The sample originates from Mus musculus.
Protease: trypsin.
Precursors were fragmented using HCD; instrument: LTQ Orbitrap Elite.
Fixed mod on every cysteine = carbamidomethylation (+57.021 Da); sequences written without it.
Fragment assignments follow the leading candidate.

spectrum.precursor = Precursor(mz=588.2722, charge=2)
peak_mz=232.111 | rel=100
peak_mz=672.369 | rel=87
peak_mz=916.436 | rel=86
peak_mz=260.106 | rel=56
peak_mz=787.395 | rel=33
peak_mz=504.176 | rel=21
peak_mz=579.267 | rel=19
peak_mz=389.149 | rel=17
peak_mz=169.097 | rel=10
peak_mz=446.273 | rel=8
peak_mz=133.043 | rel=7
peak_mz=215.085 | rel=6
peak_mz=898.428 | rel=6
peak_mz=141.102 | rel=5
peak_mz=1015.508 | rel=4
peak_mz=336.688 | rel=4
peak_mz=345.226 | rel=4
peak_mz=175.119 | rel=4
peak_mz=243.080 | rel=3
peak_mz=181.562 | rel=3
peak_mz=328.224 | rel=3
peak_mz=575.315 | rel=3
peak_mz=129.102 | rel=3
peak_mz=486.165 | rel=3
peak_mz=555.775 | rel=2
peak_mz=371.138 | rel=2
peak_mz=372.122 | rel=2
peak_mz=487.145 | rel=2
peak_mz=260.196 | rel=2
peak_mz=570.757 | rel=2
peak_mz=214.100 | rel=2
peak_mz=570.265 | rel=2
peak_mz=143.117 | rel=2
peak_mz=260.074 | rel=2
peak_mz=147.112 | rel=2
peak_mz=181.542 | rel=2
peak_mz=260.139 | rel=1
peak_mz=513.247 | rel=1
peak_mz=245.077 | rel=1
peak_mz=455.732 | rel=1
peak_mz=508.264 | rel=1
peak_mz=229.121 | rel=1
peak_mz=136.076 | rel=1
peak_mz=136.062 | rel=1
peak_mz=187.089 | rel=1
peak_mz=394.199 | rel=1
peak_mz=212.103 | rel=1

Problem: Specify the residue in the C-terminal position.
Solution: Arginine [R].

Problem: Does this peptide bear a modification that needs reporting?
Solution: Negative.

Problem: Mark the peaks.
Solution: 175.119 (y1), 345.226 (y3), 446.273 (y4), 575.315 (y5), 672.369 (y6), 336.688 (y6(2+)), 787.395 (y7), 394.199 (y7(2+)), 916.436 (y8), 1015.508 (y9), 260.106 (b2), 389.149 (b3), 504.176 (b4), 898.428 (y8-H2O), 371.138 (b3-H2O), 486.165 (b4-H2O), 133.043 (a1), 232.111 (a2), 579.267 (prec-H2O(2+)), 229.121 (internal-VE), 245.077 (internal-ED)

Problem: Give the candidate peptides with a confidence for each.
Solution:
1) CVEDPETGLR 0.99